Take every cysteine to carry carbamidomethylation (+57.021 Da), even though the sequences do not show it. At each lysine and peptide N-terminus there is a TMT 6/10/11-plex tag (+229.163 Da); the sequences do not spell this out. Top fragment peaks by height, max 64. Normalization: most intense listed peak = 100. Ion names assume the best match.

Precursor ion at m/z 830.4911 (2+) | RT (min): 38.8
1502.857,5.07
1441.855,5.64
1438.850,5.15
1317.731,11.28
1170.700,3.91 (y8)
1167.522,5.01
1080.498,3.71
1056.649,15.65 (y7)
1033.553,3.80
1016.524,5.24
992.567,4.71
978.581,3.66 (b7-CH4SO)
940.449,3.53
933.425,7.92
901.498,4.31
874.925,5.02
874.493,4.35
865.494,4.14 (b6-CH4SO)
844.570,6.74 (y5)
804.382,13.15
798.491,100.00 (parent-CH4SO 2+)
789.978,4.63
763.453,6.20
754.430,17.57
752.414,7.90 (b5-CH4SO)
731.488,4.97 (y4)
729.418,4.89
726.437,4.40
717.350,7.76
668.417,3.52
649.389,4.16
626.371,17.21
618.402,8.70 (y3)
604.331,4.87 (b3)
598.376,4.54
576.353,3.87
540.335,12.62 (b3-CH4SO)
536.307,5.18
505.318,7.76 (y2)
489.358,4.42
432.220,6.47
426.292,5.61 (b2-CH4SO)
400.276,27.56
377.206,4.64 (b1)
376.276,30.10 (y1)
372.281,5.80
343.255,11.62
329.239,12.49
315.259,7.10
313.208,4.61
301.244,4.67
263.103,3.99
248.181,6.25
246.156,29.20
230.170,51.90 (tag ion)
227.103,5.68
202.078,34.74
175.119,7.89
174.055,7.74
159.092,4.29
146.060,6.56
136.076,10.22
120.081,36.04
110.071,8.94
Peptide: M[+15.9949]LNPDIILEK (prob. 90%)
Calculated mass: 1658.9683 Da; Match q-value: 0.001; Source protein: Alpha/beta hydrolase (EG352_11005, A0AAD1DVB6); Observed mass: 1658.968 Da; Residues whose order the peaks leave open: P4-D5

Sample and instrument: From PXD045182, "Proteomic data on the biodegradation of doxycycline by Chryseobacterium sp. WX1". Source species: Chryseobacterium sp. P567. Experimental condition: strain: WX1; material: cells; time: 24 h; medium: doxycycline degradation medium. Proteins were cut into peptides with trypsin. The measurements used Orbitrap Exploris 480 as the mass spectrometer and HCD for fragmentation.